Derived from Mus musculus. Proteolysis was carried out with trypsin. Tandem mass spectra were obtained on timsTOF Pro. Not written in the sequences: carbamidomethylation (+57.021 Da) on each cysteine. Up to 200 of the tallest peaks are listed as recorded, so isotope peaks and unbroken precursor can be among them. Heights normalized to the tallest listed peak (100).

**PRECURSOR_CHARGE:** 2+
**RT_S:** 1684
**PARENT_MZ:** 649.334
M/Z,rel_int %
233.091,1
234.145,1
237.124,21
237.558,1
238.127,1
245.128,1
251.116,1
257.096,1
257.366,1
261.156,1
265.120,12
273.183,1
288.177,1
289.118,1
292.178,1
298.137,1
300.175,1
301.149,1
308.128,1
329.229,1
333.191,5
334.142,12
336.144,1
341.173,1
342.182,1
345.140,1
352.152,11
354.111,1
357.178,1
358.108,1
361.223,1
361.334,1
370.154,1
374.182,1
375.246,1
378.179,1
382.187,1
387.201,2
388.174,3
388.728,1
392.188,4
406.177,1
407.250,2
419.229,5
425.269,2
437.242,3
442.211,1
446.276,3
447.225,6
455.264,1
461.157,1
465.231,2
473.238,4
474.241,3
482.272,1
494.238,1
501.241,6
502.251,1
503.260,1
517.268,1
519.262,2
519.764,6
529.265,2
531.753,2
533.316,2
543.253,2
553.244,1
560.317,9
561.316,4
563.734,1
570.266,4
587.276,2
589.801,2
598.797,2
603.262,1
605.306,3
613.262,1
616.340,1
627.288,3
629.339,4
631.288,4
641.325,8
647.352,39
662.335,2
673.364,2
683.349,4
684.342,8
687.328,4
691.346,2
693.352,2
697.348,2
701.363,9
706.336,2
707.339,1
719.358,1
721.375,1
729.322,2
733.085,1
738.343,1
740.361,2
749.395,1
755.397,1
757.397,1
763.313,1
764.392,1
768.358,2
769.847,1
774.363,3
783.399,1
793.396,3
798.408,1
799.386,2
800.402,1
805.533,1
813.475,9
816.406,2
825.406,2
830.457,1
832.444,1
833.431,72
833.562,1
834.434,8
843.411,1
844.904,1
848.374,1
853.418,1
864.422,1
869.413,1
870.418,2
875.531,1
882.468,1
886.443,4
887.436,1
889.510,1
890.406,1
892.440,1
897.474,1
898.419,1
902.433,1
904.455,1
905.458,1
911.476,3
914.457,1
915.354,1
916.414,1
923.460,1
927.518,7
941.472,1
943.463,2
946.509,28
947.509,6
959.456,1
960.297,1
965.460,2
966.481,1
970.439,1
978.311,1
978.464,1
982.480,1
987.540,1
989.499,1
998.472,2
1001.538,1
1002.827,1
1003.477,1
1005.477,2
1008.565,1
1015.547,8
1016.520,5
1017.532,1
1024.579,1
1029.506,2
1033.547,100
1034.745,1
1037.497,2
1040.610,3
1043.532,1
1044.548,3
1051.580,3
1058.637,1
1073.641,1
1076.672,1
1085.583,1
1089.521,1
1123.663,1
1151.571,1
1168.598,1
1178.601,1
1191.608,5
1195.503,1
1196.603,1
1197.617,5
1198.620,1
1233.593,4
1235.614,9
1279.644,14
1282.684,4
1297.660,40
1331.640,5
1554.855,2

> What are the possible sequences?
TYSLWSNLWK [0.99]

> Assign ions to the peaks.
237.124,a(2)
238.127,a(2) iso1
265.120,b(2)
333.191,y(2)
334.142,b(3)-H2O
352.152,b(3)
387.201,SLW internal
446.276,y(3)
447.225,b(4)-H2O
465.231,b(4)
501.241,LWSN internal
517.268,y(8)^2
560.317,y(4)
561.316,y(4) iso1
589.801,y(9)-H2O^2
598.797,y(9)^2
629.339,y(5)-H2O
647.352,y(5)
738.343,b(6)
816.406,y(6)-NH3
833.431,y(6)
834.434,y(6) iso1
946.509,y(7)
947.509,y(7) iso1
965.460,b(8)
1015.547,y(8)-H2O
1016.520,y(8)-NH3
1017.532,y(8)-NH3 iso1
1033.547,y(8)
1178.601,y(9)-H2O
1196.603,y(9)
1297.660,precursor

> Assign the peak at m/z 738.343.
m/z 738.343 is assigned as b(6), that is, the first 6 residues (TYSLWS), charge 1+.